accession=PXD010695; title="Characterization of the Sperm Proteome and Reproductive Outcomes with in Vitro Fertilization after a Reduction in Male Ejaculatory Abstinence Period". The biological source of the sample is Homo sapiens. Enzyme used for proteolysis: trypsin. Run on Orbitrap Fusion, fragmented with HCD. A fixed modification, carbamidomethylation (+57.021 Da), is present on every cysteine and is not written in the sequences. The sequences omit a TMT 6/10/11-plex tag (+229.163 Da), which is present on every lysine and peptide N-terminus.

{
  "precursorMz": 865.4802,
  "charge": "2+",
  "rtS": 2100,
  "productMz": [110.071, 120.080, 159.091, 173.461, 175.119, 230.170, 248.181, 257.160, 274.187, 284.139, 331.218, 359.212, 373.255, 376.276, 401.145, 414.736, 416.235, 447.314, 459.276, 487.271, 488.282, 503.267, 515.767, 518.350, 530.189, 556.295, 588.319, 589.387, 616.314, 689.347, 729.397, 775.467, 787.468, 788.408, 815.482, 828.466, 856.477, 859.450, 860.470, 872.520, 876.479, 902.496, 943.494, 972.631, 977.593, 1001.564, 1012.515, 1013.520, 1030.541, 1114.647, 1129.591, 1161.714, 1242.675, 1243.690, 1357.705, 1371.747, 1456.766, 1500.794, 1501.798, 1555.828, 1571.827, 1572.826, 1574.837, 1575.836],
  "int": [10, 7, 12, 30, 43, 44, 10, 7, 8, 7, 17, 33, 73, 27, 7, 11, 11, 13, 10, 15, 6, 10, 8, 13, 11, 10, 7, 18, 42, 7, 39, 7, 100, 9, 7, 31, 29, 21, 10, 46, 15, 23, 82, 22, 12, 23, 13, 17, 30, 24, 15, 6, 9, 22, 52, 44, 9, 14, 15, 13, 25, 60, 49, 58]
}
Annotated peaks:
y1: 175.119
tag ion: 230.170
y2-NH3: 257.160
y2: 274.187
a1: 331.218
b1: 359.212
y3: 373.255
b2: 416.235
a3: 459.276
b3: 487.271
y4: 488.282
a4: 588.319
b4: 616.314
b5: 729.397
y7: 787.468
b6: 828.466
parent-H2O++: 856.477
y8: 902.496
b7: 943.494
y9: 1001.564
b8-H2O: 1012.515
b8-H2O isotope: 1013.520
y10: 1114.647
b9: 1129.591
b10: 1242.675
y11: 1243.690
b11: 1357.705
y13: 1371.747
b12: 1456.766
b13: 1555.828
Proposed sequence: EGAELVDSVLDVVR, probability 0.99
Precursor error: -0.1 ppm; Bonds covered: 12 of 13; Measured neutral mass: 1728.946 Da; Peptide ends: one end was not made by the enzyme; Order not fixed by the main ion series: S8-V9